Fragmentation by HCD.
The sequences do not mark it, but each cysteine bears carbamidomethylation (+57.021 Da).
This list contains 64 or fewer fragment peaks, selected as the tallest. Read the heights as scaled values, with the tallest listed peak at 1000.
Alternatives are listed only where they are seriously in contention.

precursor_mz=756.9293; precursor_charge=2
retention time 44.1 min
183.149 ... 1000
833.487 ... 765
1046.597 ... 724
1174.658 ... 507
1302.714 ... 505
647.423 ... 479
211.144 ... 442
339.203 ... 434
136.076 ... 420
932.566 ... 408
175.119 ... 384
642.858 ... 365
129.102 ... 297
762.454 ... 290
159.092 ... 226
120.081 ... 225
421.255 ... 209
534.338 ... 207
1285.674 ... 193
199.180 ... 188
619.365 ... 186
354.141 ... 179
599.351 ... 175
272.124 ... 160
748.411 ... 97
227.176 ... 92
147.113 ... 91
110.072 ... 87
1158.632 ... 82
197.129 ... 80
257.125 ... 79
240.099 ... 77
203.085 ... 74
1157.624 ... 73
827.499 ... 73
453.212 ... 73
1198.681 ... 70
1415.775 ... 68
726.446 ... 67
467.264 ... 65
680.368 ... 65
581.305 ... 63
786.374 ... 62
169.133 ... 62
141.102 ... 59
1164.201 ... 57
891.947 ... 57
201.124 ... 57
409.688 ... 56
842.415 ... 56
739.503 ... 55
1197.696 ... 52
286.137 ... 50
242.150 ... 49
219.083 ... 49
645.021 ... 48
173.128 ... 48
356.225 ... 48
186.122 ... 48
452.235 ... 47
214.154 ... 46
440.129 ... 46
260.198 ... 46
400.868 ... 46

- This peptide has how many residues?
  13 residues in total.

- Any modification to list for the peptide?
  No, there is none to report.

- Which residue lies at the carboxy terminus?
  R, that is, arginine.

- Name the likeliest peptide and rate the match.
  #1 PIQQNVADILFVR | very high

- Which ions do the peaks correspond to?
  {"y1+ +R": 175.119, "y3+ +FV": 421.255, "y4+ +L": 534.338, "y5+ +I": 647.423, "y6+ +D": 762.454, "y7+ +A": 833.487, "y8+ +V": 932.566, "y9+ +N": 1046.597, "y10+ +Q": 1174.658, "y11+ +Q": 1302.714, "b2+ +PI": 211.144, "b3+ +Q": 339.203, "b4+ +Q": 467.264, "b5+ +N": 581.305, "b6+ +V": 680.368, "y10-NH3+": 1157.624, "y11-NH3+": 1285.674, "y11-H2O++": 642.858, "a2+": 183.149, "precursor-NH3++": 748.411, "internal-IL-CO": 199.180, "internal-IQ-CO": 214.154, "internal-IL": 227.176, "internal-IQ": 242.150, "internal-QQ": 257.125, "immonium F": 120.081, "y10-NH3+ iso1": 1158.632}

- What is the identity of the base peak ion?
  m/z 183.149 is identified as a2+, representing the first 2 residues (PI), charge 1+, minus CO.

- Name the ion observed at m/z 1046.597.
  You are looking at y9+ at m/z 1046.597, which corresponds to the last 9 residues (NVADILFVR), charge 1+.

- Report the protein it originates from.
  Ubiquitin carboxyl-terminal hydrolase 9X (USP9X, Q93008), residues 2270 to 2282.

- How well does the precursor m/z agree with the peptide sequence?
  Referenced to the computed m/z of 756.9303, the error is -1.3 ppm.